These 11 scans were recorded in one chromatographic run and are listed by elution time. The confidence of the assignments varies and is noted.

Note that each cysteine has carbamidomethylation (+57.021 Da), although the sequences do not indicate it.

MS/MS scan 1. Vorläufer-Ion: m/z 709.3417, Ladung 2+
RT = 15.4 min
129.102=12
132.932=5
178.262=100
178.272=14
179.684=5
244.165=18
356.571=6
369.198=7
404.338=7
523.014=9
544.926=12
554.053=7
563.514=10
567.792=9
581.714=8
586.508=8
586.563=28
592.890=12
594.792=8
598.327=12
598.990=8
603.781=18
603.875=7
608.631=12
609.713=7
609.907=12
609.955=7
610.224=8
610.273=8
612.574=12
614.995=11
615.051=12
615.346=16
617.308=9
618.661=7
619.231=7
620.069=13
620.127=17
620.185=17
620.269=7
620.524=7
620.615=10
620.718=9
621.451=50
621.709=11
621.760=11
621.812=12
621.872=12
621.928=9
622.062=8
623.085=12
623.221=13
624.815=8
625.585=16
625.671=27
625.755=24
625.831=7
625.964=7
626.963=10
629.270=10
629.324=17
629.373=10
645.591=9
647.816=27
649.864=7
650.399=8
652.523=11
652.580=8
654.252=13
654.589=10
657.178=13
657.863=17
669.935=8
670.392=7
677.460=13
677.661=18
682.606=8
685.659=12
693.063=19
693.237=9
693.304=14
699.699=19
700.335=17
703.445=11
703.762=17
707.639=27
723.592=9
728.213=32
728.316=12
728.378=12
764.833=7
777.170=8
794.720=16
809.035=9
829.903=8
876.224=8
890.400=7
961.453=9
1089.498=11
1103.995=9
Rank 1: KAEGAATEEEGTPK (very likely, 90%)
Calculated mass: 1416.6733 Da; Intensity explained: 7%
Labelled peaks: y1-H2O = 129.102 | y2 = 244.165 | b7 = 629.324 | precursor-H2O++ = 700.335 | y8 = 890.400 | y9 = 961.453 | y11 = 1089.498

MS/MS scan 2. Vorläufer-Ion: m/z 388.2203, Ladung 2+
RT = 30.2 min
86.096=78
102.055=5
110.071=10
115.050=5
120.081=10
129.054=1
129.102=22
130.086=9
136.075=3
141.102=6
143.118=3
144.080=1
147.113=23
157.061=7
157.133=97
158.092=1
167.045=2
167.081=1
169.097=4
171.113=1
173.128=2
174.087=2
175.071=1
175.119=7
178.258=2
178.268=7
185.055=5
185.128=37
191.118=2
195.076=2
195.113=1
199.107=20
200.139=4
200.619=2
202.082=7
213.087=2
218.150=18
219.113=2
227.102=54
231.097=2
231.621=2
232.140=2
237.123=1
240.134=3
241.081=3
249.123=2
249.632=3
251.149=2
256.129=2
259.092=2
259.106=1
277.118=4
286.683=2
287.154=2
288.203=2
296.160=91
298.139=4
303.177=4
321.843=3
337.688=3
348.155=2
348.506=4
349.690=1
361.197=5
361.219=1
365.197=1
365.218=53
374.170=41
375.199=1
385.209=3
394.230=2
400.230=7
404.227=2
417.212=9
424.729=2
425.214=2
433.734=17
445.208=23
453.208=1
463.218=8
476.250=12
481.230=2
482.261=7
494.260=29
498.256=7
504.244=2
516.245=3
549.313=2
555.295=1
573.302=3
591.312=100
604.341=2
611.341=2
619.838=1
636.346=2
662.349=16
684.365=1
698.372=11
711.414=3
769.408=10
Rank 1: LAPEFAK (very likely, 95%)
Calculated mass: 774.4276 Da; Intensity explained: 77%
Labelled peaks: immonium L/I = 86.096 | immonium E = 102.055 | immonium F = 120.081 | y1-H2O = 129.102 | y1-NH3 = 130.086 | int(AP-CO) = 141.102 | y1 = 147.113 | a2 = 157.133 | int(AP) = 169.097 | b2 = 185.128 | int(FA-CO) = 191.118 | int(PE-CO) = 199.107 | y2-H2O = 200.139 | y2 = 218.150 | int(FA) = 219.113 | int(PE) = 227.102 | int(EF-CO) = 249.123 | int(EF-H2O) = 259.106 | int(EF) = 277.118 | y5-H2O++ = 287.154 | y5++ = 296.160 | int(APE) = 298.139 | int(EFA) = 348.155 | y3 = 365.218 | int(PEF) = 374.170 | int(APEF) = 445.208 | y4-H2O = 476.250 | y4 = 494.260 | y5-H2O = 573.302 | y5 = 591.312 | y6 = 662.349
Further peaks fit a co-eluting peptide: SNPPASIHWR, charge 3, m/z 388.87; its peaks: y1 = 175.119 | b2 = 202.082 | y2 = 361.197 | y3 = 498.256 | y4 = 611.341 | y5 = 698.372 | y6 = 769.408

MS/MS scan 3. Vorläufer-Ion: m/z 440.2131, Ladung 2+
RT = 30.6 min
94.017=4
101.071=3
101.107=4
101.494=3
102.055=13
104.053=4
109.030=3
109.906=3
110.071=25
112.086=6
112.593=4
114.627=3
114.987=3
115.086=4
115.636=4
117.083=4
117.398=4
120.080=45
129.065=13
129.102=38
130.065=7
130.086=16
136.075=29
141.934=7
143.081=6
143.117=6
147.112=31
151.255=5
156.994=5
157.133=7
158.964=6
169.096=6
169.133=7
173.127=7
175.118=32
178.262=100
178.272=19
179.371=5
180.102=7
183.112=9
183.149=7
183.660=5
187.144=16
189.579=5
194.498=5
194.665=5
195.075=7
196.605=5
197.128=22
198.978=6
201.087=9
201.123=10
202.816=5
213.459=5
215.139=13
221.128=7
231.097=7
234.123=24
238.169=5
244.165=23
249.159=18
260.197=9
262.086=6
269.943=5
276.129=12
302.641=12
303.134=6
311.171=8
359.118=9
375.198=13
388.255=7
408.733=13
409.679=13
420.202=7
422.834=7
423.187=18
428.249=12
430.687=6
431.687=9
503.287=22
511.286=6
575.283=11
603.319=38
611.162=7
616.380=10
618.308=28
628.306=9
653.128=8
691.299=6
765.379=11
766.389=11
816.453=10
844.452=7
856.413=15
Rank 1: NFDDQLK (near certain, 99%)
Calculated mass: 878.4134 Da; Intensity explained: 22%
Labelled peaks: immonium Q = 101.071 | immonium K = 101.107 | immonium F = 120.080 | y1-H2O = 129.102 | y1-NH3 = 130.086 | y1 = 147.112 | a2 = 234.123 | y2 = 260.197 | y3 = 388.255 | y4 = 503.287 | y5 = 618.308 | y6 = 765.379

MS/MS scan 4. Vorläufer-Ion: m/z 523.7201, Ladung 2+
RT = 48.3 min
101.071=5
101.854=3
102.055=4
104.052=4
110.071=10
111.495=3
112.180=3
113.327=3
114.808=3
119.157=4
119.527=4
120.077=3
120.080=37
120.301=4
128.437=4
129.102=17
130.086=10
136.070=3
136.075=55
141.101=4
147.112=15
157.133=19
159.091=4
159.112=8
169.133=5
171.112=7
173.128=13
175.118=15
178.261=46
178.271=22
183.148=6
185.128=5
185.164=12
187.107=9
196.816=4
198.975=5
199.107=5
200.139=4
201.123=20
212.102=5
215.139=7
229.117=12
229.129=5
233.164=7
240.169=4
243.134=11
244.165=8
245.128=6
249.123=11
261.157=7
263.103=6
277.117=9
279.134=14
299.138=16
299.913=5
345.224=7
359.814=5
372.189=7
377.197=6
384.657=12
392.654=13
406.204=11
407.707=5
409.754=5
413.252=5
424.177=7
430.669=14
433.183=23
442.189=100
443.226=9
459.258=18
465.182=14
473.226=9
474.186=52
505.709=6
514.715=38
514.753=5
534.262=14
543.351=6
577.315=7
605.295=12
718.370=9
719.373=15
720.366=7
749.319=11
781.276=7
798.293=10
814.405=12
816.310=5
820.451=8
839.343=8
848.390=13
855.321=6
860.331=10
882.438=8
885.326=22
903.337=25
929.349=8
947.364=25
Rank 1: unidentified

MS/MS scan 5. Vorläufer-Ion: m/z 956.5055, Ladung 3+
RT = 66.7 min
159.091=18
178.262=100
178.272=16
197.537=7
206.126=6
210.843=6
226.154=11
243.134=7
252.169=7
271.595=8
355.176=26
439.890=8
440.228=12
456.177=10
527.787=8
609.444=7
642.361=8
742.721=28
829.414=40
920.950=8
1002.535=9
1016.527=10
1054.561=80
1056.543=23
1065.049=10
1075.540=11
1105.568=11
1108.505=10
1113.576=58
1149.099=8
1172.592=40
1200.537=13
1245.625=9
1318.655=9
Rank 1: LSLWAAPPGPPLSGGLSPDPKPGGAPTSSR (toss-up, 60%) or anything else (toss-up, 40%)
Labelled peaks: immonium W = 159.091 | int(PK) = 226.154 | y11++ = 527.787 | b6 = 642.361 | y9 = 829.414 | y22++ = 1016.527 | y11 = 1054.561 | y23-NH3++ = 1056.543 | y23++ = 1065.049 | y24++ = 1113.576 | y25++ = 1149.099

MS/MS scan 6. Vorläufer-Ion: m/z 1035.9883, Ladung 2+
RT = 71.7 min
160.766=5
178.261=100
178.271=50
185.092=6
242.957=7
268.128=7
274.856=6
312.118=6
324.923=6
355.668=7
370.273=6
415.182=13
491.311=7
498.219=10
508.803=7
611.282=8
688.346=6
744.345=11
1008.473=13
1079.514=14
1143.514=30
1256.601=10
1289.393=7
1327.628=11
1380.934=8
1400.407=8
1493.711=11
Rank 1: VPSTETEALASNLM[Oxidation]GMFEK (toss-up, 55%) or anything else (toss-up, 45%)
Labelled peaks: y5 = 611.282 | b7 = 744.345 | y9-CH4SO = 1008.473 | y10-CH4SO = 1079.514 | y10 = 1143.514 | y11 = 1256.601 | y12 = 1327.628

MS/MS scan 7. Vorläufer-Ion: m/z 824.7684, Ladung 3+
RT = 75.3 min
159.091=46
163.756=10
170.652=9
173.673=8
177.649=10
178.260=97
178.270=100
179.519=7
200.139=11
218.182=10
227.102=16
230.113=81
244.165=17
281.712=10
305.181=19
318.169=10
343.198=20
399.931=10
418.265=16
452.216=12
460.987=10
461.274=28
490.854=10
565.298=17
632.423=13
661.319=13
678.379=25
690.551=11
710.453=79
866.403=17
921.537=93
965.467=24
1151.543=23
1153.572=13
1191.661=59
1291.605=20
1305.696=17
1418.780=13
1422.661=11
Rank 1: LVEQHGSDVWWTLPPEQLLPK (very likely, 90%)
Calculated mass: 2471.2849 Da; Intensity explained: 30%
Labelled peaks: immonium W = 159.091 | y2 = 244.165 | int(PPEQ) = 452.216 | y8++ = 461.274 | int(PPEQL) = 565.298 | int(PPEQLL) = 678.379 | b8 = 866.403 | y8 = 921.537 | b9 = 965.467 | b10 = 1151.543

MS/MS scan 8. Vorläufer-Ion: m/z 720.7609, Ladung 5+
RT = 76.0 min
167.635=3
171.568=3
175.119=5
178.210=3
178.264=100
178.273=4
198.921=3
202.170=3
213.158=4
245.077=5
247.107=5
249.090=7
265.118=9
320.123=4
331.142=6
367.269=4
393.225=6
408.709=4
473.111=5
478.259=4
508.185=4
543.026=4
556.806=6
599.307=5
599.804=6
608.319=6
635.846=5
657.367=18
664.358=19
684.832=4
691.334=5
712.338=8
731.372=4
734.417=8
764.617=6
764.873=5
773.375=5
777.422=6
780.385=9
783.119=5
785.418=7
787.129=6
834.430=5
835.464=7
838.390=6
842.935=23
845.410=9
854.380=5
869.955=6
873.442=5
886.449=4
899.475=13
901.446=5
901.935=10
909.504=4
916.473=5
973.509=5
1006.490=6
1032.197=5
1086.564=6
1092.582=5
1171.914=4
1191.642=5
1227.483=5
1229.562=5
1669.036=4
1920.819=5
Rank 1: ACVIHGTDLKDFTSEQIDEILQNHTEIVFAR (very likely, 90%)
Calculated mass: 3598.7726 Da; Intensity explained: 24%
Labelled peaks: y1 = 175.119 | b3 = 331.142 | y3 = 393.225 | y10-NH3++ = 599.307 | y10-NH3++ isotope = 599.804 | y11++ = 664.358 | y6 = 734.417 | b14++ = 773.375 | y13++ = 785.418 | y7 = 835.464 | y14++ = 842.935 | b8 = 854.380 | y15++ = 899.475 | y9 = 1086.564

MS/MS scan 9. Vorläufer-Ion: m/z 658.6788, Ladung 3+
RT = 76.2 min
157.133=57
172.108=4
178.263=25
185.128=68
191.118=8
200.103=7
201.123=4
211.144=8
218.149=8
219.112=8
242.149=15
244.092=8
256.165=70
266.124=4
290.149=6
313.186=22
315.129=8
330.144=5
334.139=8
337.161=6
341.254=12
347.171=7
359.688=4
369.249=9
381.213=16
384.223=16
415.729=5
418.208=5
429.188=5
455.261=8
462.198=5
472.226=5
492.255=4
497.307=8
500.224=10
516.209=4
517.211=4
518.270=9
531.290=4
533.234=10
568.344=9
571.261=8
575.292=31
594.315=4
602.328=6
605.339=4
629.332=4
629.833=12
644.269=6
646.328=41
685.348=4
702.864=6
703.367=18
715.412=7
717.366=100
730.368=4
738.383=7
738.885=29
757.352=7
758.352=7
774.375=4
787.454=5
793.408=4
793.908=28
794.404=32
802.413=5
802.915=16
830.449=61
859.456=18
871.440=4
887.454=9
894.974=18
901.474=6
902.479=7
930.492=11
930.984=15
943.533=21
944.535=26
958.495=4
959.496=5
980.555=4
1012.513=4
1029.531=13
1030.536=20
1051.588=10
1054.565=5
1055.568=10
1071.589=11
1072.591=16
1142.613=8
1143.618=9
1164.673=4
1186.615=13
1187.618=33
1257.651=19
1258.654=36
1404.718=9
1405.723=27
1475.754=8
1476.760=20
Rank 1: LSGGGDWHIAYVLLYGPR (likely, 65%) or anything else (long shot, 35%)
Labelled peaks: b2 = 201.123 | y4 = 492.255 | y5 = 605.339 | b13++ = 685.348 | y13-NH3++ = 793.408 | y16++ = 887.454 | y8 = 980.555 | y9 = 1051.588 | y10 = 1164.673
Further peaks fit a co-eluting peptide: IAALQAFADQLIAAGHYAK, charge 3, m/z 658.02; its peaks: b2 = 185.128 | y2 = 218.149 | b3 = 256.165 | b4 = 369.249 | y3 = 381.213 | b5 = 497.307 | y4 = 518.270 | b6 = 568.344 | y5 = 575.292 | y6 = 646.328 | b7 = 715.412 | y7 = 717.366 | y8 = 830.449 | b9 = 901.474 | y9 = 943.533 | b10 = 1029.531 | y10 = 1071.589 | b11 = 1142.613 | y11 = 1186.615 | y12 = 1257.651 | y13 = 1404.718 | y14 = 1475.754

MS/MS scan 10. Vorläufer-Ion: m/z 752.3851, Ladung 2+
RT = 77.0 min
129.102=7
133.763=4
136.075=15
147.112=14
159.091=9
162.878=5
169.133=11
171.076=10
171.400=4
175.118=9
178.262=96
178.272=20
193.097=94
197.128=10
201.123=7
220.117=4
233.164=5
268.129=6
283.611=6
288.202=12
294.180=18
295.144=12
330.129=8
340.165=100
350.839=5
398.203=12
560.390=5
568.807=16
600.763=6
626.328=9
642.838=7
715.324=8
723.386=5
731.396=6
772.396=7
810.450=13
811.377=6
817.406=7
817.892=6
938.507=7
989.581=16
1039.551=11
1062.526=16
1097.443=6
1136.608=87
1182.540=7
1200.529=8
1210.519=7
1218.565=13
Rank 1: unidentified

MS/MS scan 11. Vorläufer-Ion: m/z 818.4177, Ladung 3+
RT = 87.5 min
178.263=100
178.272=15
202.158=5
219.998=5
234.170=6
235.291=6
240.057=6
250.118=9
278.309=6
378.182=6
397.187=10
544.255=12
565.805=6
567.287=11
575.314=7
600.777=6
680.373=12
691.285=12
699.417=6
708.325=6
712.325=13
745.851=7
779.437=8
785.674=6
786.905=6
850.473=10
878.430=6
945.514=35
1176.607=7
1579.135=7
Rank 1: LDPGSGGQPAGPGAAGEALAVLTSFGR (toss-up, 60%) or anything else (toss-up, 40%)
Labelled peaks: y5 = 567.287 | y6 = 680.373 | b8 = 712.325 | y7 = 779.437 | y8 = 850.473

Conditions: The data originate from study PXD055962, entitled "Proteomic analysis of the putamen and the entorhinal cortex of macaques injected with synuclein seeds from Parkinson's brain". Baboons were injected in the striatum with small or large alpha-synuclein proteopathic seeds purified from Parkinson's disease brains to study prion-like spreading in primates. Proteomics of the putamen (local) and entorhinal cortex (distant) was performed to assess temporal and spatial responses to seed injection. Sample details: organism: Papio (baboon). Protease for the digest: trypsin. Data were collected with HCD fragmentation on Orbitrap Fusion Lumos.